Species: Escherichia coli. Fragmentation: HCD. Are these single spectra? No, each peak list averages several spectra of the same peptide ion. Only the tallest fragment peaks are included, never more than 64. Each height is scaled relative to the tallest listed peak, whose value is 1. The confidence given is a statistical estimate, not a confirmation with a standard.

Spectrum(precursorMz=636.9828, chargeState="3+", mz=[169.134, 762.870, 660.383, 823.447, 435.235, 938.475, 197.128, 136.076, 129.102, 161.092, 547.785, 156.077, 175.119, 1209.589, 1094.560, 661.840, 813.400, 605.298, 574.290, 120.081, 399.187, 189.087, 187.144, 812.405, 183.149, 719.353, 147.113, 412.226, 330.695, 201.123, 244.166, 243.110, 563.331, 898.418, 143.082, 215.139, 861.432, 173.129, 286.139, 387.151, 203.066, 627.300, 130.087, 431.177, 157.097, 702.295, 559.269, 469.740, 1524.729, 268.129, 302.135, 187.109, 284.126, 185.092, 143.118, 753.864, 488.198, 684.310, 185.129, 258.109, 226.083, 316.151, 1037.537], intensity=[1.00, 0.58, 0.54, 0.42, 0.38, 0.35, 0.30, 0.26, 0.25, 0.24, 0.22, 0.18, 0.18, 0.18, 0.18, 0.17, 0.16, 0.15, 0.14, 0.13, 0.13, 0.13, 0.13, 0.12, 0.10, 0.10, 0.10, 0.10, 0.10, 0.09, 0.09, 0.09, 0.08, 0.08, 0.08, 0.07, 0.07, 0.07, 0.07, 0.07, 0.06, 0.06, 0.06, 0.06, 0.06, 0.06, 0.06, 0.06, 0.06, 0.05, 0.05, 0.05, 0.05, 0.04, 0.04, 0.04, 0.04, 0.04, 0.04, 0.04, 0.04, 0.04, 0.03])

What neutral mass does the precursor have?
Mass (neutral) 1907.927 Da, computed as (m/z − 1.00728) × 3.

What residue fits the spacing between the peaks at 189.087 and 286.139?
Measured gap 97.052 versus residue mass 97.053: a match to proline (P).

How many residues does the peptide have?
Peptide length = 17 residues.

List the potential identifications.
{"TSPVSDLDGVDYPKPYR": "99%"}

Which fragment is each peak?
129.10 -> internal GV-CO | 136.08 -> Imm-Y | 157.10 -> internal GV | 161.09 -> a2 | 169.13 -> internal PV-CO | 175.12 -> y1 | 185.09 -> internal SP | 187.11 -> internal VS | 189.09 -> b2 | 197.13 -> internal PV | 203.07 -> internal SD | 268.13 -> b3-H2O | 284.13 -> internal VSD-H2O | 286.14 -> b3 | 302.14 -> internal VSD | 316.15 -> internal SDL | 330.70 -> y5 2+ | 387.15 -> internal DGVD | 399.19 -> internal PVSD | 412.23 -> y6 2+ | 431.18 -> internal SDLD | 435.24 -> y3 | 469.74 -> y7 2+ | 547.79 -> y9 2+ | 563.33 -> y4 | 574.29 -> y15 3+ | 605.30 -> y10 2+ | 627.30 -> internal PVSDLD | 660.38 -> y5 | 661.84 -> y11 2+ | 719.35 -> y12 2+ | 753.86 -> y13-H2O 2+ | 762.87 -> y13 2+ | 812.41 -> y14 2+ | 823.45 -> y6 | 938.48 -> y7 | 1037.54 -> y8 | 1094.56 -> y9 | 1209.59 -> y10 | 1524.73 -> y13